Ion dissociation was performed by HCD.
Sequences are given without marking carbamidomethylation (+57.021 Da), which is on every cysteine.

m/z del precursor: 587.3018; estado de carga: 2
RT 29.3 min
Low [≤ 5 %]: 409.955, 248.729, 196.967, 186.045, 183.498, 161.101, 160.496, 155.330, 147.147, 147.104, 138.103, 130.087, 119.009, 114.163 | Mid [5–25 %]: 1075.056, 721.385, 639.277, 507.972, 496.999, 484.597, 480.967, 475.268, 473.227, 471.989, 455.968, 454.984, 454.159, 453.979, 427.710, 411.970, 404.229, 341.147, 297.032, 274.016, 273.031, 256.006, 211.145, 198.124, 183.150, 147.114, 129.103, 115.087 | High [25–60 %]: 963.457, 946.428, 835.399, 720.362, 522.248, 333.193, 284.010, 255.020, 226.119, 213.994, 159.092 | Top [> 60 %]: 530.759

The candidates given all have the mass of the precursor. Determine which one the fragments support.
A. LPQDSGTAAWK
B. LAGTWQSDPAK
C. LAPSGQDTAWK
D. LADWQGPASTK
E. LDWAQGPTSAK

A fits best.

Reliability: 0.99
Assignments: y1 147.114, y2 333.193, y3 404.229, y4 475.268, y7 720.362, y8 835.399, y9 963.457, y10 2+ 530.759, b2 211.145, y1-H2O 129.103, y1-NH3 130.087, y9-NH3 946.428, y9-H2O 2+ 473.227, y10-NH3 2+ 522.248, a2 183.150, internal PQ-CO 198.124, internal PQ 226.119, internal PQD 341.147, immonium W 159.092